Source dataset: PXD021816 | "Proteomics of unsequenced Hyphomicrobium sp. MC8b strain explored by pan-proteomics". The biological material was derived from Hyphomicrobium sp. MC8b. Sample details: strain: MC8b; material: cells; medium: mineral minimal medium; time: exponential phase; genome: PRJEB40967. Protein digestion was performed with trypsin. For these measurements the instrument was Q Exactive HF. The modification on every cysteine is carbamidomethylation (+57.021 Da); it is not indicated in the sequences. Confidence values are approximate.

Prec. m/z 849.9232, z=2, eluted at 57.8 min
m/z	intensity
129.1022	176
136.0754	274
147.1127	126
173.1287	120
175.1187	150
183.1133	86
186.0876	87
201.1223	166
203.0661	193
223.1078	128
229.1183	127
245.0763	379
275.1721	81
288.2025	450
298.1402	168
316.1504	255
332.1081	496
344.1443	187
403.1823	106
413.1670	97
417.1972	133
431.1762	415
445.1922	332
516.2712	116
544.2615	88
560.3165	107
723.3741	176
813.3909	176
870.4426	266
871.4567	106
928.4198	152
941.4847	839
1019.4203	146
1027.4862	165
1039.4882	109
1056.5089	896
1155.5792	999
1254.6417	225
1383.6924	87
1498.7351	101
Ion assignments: 147.1127 = y1, 275.1721 = y3, 560.3165 = y5, 723.3741 = y6, 870.4426 = y7, 941.4847 = y8, 1056.5089 = y9, 1155.5792 = y10, 1254.6417 = y11, 1383.6924 = y12, 201.1223 = b2, 316.1504 = b3, 445.1922 = b4, 544.2615 = b5, 129.1022 = y1-H2O, 1039.4882 = y9-NH3, 183.1133 = b2-H2O, 298.1402 = b3-H2O, 173.1287 = a2, 417.1972 = a4, 203.0661 = int(SD), 229.1183 = int(EV), 245.0763 = int(DE), 332.1081 = int(SDE), 344.1443 = int(DEV), 431.1762 = int(SDEV), 136.0754 = imm. Y
Call: ISDEVVDAFYREGAK 99%
PTMs: none
Formula: C75H115N19O26
Theoretical neutral mass: 1697.8261 Da
Explained intensity: 79%
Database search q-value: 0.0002
Order taken from the database: I1-S2, R11-E12, G13-A14